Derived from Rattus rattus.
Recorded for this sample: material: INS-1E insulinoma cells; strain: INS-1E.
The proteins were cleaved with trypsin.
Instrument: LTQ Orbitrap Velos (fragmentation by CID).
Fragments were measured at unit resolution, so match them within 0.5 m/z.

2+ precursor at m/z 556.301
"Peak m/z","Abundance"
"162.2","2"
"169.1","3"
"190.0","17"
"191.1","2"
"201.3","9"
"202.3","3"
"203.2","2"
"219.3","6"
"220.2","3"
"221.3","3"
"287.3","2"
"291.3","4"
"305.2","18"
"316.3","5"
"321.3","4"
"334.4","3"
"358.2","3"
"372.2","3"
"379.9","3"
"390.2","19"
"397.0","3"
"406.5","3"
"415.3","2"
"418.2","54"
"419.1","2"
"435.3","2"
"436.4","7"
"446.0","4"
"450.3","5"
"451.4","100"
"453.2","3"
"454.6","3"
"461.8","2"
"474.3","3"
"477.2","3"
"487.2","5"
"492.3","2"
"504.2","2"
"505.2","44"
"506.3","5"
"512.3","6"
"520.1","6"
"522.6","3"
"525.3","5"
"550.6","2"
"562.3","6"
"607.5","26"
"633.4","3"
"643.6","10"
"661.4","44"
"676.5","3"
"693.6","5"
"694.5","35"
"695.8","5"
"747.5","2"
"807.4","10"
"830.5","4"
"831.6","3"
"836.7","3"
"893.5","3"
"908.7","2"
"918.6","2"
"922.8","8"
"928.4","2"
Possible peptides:
  [Acetyl]-M[Oxidation]DLSGVK[iTRAQ8plex] 99%
Formula: C40[13C]7H82N11[15N]O16S | Monoisotopic mass: 1110.5898 Da | Bond coverage: 6 of 6 | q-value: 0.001 | Precursor neutral mass: 1110.587 Da | Residues the ladder does not order: none
Ion assignments: 162.2 [a1+], 190.0 [b1+], 305.2 [b2+], 390.2 [a3+], 418.2 [b3+], 419.1 [b3+ isotope], 451.4 [y1+], 477.2 [a4+], 487.2 [b4-H2O+], 505.2 [b4+], 506.3 [b4+ isotope], 562.3 [b5+], 607.5 [y3+], 633.4 [a6+], 661.4 [b6+], 676.5 [y4-H2O+], 694.5 [y4+], 807.4 [y5+], 922.8 [y6+]